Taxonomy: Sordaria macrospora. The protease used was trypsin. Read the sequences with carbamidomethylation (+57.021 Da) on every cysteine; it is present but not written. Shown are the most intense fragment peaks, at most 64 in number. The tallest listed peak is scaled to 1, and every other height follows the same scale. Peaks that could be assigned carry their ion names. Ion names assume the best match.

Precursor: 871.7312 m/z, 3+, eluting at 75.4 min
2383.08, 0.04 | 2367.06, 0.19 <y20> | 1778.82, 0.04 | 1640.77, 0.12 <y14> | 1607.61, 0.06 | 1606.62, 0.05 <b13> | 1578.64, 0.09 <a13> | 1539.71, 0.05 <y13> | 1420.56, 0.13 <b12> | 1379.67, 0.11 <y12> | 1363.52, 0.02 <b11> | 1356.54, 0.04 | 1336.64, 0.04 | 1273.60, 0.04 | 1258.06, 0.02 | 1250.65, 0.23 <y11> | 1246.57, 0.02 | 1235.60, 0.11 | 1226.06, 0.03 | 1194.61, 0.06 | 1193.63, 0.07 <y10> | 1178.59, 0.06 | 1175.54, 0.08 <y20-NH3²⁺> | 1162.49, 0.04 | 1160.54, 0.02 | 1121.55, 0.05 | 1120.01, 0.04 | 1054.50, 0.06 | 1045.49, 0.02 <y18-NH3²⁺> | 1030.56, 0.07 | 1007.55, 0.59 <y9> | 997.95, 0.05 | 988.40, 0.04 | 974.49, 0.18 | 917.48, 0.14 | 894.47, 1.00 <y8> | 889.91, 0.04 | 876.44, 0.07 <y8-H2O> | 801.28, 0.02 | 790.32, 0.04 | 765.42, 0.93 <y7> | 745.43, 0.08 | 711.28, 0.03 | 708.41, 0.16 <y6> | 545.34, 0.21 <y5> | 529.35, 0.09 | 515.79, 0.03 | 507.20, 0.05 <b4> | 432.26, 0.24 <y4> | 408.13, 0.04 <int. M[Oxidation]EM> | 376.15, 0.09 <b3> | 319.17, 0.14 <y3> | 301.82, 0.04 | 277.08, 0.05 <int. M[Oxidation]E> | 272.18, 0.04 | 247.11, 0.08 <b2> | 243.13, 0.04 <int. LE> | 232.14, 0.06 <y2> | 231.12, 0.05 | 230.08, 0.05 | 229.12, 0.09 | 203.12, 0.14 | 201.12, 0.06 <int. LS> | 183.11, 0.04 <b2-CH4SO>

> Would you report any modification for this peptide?
Yes - oxidation on M2.

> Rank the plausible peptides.
VM[Oxidation]EMLSEHTCEGWLEGYILSGR
Match probability: 0.98